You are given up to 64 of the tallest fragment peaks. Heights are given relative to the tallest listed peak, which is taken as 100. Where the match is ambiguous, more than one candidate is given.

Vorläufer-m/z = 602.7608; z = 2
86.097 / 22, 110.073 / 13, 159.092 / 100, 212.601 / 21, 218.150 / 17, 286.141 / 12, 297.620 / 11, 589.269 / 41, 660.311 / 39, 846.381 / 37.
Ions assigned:
immonium W	159.092
y6	589.269
y7	660.311
y8	846.381
Assignment: DGWWAGADGNR - very likely
Monoisotopic mass: 1203.5057 Da; Share of listed intensity explained: 69%; Neutral mass: 1203.507 Da; Order not fixed by the main ion series: D1-W3, G6-R11

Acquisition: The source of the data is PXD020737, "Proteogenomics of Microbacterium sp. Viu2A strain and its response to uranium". Species: Microbacterium sp. The sample: strain: Viu2A. enzyme=trypsin. Data were collected on Q Exactive HF.